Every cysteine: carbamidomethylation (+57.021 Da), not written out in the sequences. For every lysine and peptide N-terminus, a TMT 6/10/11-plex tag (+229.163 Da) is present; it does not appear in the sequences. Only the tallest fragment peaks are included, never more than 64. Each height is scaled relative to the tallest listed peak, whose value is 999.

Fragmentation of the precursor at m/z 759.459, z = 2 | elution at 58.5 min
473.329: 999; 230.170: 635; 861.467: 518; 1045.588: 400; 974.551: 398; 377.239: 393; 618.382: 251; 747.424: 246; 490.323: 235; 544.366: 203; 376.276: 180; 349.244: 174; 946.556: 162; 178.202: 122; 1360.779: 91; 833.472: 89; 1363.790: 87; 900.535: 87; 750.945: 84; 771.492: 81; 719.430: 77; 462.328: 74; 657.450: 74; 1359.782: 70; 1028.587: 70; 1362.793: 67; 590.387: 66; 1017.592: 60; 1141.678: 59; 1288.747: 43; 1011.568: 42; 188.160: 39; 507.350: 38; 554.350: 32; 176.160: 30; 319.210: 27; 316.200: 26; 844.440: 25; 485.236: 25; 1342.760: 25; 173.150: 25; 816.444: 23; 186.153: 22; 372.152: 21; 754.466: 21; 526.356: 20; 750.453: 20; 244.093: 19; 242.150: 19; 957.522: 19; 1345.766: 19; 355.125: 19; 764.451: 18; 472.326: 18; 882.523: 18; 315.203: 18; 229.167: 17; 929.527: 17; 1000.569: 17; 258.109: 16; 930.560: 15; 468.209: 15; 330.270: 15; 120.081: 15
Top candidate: FLQENLAPK
P(correct): 0.99
Could also be: none
Matched intensity: 86%; Bonds covered: 8 of 8; Source protein: Isovaleryl-CoA dehydrogenase, mitochondrial (Ivd, Q9JHI5); Protein positions: 57-65; Stretches of unproven order: none
Peak annotations: 473.33 [y2] | 230.17 [tag ion] | 861.47 [b5] | 1045.59 [b7] | 974.55 [b6] | 377.24 [b1] | 618.38 [b3] | 747.42 [b4] | 490.32 [b2] | 544.37 [y3] | 376.28 [y1] | 349.24 [a1] | 946.56 [a6] | 833.47 [a5] | 900.54 [y6] | 750.95 [precursor-NH3(2+)] | 771.49 [y5] | 719.43 [a4] | 462.33 [a2] | 657.45 [y4] | 1028.59 [y7] | 590.39 [a3] | 1017.59 [a7] | 1141.68 [y8] | 1011.57 [y7-NH3] | 844.44 [b5-NH3] | 485.24 [internal LQEN] | 372.15 [internal QEN] | 754.47 [y5-NH3] | 526.36 [y3-H2O] | 750.45 [precursor-H2O(2+)] | 244.09 [internal EN] | 242.15 [internal LQ] | 957.52 [b6-NH3] | 882.52 [y6-H2O] | 258.11 [internal QE] | 120.08 [immonium F]

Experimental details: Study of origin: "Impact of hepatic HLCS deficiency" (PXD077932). Biological source: Mus musculus. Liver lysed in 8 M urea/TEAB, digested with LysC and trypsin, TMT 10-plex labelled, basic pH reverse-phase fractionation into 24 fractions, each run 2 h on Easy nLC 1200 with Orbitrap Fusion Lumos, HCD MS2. Conditions of this sample: run type: fraction series; material: liver; genotype: Hlcs floxed; time: 24 h fasted; tmt mix: eGFP-injected control and iCre-injected Hlcs liver knockout; fraction: 11. The digest was prepared with trypsin. Data were collected with HCD fragmentation on Orbitrap Fusion Lumos.